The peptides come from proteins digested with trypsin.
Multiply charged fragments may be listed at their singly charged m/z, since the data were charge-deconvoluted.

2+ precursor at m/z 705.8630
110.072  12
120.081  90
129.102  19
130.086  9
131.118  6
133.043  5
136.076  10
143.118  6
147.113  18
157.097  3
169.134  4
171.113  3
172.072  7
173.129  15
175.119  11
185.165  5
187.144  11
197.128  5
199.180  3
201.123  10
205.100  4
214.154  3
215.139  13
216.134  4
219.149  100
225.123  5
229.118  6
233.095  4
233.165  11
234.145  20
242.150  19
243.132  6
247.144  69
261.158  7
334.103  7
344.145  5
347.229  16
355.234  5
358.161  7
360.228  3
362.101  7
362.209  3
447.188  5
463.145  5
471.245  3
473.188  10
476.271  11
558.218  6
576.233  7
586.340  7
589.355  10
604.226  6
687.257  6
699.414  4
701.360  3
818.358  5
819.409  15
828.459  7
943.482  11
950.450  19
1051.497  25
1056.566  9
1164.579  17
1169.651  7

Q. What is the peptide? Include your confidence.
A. VFLTMDDLEISK 0.99

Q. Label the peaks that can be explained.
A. Imm-F at 120.081, y(1)-18 at 129.102, y(1)-17 at 130.086, y(1) at 147.113, int. IS-28 at 173.129, int. LT-28 at 187.144, int. LT-18 at 197.128, int. IS at 201.123, int. TM-28 at 205.100, int. LT at 215.139, y(2)-18 at 216.134, a(2) at 219.149, int. LE-18 at 225.123, int. DL at 229.118, int. TM at 233.095, int. FL-28 at 233.165, y(2) at 234.145, int. LE at 243.132, b(2) at 247.144, int. FL at 261.158, int. DDL at 344.145, y(3) at 347.229, int. DLE at 358.161, b(3) at 360.228, int. MDD at 362.101, int. FLT at 362.209, int. DLEI at 471.245, int. DDLE at 473.188, y(4) at 476.271, y(5) at 589.355, y(7) at 819.409, y(8) at 950.450, y(9) at 1051.497, y(10) at 1164.579

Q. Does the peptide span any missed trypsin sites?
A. There are none.

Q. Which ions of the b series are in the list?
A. b2 and b3.

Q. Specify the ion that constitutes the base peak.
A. m/z 219.149 is labelled a(2), which refers to the first 2 residues (VF), charge 1+, minus CO.